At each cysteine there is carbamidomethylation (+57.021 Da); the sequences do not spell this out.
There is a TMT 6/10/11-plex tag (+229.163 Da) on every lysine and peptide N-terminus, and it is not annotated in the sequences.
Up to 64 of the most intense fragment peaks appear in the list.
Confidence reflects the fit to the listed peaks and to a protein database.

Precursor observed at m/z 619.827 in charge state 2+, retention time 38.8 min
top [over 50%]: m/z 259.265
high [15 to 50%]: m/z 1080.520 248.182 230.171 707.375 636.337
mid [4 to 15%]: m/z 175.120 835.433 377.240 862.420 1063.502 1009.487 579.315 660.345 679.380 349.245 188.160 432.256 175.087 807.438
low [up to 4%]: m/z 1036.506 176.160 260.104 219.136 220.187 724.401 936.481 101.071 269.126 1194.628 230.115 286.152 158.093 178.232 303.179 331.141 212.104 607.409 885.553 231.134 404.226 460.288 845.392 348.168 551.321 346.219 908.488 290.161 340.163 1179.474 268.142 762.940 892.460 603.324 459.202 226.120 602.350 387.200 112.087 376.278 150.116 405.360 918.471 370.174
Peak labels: 175.120 is y(1)+; 303.179 is y(2)+; 404.226 is y(3)+; 603.324 is y(5)+; 660.345 is y(6)+; 862.420 is y(7)+; 377.240 is b(1)+; 579.315 is b(2)+; 636.337 is b(3)+; 707.375 is b(4)+; 835.433 is b(5)+; 936.481 is b(6)+; 158.093 is y(1)-NH3+; 286.152 is y(2)-NH3+; 387.200 is y(3)-NH3+; 845.392 is y(7)-NH3+; 918.471 is b(6)-H2O+; 349.245 is a(1)+; 551.321 is a(2)+; 679.380 is a(4)+; 807.438 is a(5)+; 908.488 is a(6)+; 331.141 is internal W(ox)GA; 459.202 is internal W(ox)GAQ; 101.071 is imm Q; 112.087 is imm R-NH3; 230.171 is tag ion
Hits:
1) FW(ox)GAQTQR: 0.90
Elemental formula: C53[13C]4H84N15[15N]O15; Theoretical neutral mass: 1237.6407 Da; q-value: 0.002; Protein: Fumarate hydratase class II (fumC, P07343); Location: 20-27; Protein's organism: Bacillus subtilis; Observed mass: 1237.639 Da

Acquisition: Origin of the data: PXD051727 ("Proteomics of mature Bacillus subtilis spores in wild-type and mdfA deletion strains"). The sample derives from Bacillus subtilis PY79. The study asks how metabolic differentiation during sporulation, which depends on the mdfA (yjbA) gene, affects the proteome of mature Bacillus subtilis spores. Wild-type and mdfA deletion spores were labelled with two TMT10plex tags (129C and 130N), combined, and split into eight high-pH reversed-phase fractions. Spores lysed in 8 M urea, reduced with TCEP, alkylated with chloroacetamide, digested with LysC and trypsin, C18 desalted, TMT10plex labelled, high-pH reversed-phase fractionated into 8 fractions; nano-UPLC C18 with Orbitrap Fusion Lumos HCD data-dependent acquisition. Sample conditions: strain: PY79; material: mature spores; extract: high pH reversed-phase peptide fraction; fraction: 8. enzyme=trypsin.